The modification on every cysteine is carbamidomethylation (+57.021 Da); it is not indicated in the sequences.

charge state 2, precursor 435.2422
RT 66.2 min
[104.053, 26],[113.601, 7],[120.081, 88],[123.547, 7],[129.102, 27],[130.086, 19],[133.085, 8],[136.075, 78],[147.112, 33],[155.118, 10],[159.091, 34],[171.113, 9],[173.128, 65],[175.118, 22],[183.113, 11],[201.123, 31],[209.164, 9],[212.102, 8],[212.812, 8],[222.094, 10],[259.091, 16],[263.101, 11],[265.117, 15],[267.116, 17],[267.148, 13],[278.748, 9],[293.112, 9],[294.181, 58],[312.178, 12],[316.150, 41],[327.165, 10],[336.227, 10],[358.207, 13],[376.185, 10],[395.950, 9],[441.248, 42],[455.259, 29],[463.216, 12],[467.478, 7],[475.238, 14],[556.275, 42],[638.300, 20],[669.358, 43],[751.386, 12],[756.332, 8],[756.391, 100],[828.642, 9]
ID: LSLDFFK
Confidence: 0.99
Monoisotopic mass: 868.4695 Da
Mass error: +0.5 ppm
Bond coverage: 6 of 6
Order not fixed by the main ion series: none
Assigned peaks:
[104.053, 26] <unknown>,[113.601, 7] <unknown>,[120.081, 88] <Imm-F>,[123.547, 7] <unknown>,[129.102, 27] <y1-H2O>,[130.086, 19] <y1-NH3>,[133.085, 8] <unknown>,[136.075, 78] <unknown>,[147.112, 33] <y1>,[155.118, 10] <unknown>,[159.091, 34] <unknown>,[171.113, 9] <unknown>,[173.128, 65] <a2>,[175.118, 22] <unknown>,[183.113, 11] <b2-H2O>,[201.123, 31] <b2>,[209.164, 9] <unknown>,[212.102, 8] <unknown>,[212.812, 8] <unknown>,[222.094, 10] <unknown>,[259.091, 16] <unknown>,[263.101, 11] <int DF>,[265.117, 15] <unknown>,[267.116, 17] <unknown>,[267.148, 13] <unknown>,[278.748, 9] <unknown>,[293.112, 9] <unknown>,[294.181, 58] <y2>,[312.178, 12] <unknown>,[316.150, 41] <int SLD>,[327.165, 10] <unknown>,[336.227, 10] <unknown>,[358.207, 13] <unknown>,[376.185, 10] <int LDF>,[395.950, 9] <unknown>,[441.248, 42] <y3>,[455.259, 29] <unknown>,[463.216, 12] <int SLDF>,[467.478, 7] <unknown>,[475.238, 14] <unknown>,[556.275, 42] <y4>,[638.300, 20] <unknown>,[669.358, 43] <y5>,[751.386, 12] <unknown>,[756.332, 8] <unknown>,[756.391, 100] <y6>,[828.642, 9] <unknown>

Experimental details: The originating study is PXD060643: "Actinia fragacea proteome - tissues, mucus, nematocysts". The sample analysed here came from Actinia fragacea. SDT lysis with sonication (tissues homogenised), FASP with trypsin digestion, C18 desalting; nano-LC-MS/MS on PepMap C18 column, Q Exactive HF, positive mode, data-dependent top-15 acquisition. Experimental condition: material: nematocysts; extract: SDT buffer protein extract, trypsin digest. The proteins were cleaved with trypsin. The experiment used Q Exactive HF as its mass spectrometer.